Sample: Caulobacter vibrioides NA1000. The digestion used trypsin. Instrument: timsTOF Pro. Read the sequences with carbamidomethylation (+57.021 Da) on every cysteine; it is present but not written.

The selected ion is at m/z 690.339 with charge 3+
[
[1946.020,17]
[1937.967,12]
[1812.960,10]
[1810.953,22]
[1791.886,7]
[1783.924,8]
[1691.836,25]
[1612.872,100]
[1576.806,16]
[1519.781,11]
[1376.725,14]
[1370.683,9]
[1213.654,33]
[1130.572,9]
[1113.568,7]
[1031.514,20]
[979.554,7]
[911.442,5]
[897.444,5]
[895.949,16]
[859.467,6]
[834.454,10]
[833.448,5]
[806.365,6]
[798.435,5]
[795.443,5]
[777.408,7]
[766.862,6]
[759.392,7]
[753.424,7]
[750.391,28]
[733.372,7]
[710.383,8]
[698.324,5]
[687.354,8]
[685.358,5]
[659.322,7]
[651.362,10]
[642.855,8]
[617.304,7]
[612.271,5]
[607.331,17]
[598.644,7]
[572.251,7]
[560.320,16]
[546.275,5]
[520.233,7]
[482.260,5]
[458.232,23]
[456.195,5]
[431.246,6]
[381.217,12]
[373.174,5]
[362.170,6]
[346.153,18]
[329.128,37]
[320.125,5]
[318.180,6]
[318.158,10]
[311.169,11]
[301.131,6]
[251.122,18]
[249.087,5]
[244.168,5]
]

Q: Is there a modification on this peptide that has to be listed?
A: Modifications to report: none.

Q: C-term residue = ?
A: Arginine, R.

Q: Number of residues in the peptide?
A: It has 18 residues.

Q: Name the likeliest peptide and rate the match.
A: {"MFVDGFLEVGDVAEQEKR": "very high"}

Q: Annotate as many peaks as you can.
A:
251.122  a2
318.180  internal GFL
320.125  internal DGF
362.170  internal FVD
560.320  y4
859.467  y7
895.949  y16^2
1031.514  y9
1113.568  y10-17
1130.572  y10
1519.781  y13
1576.806  y14
1691.836  y15
1937.967  y17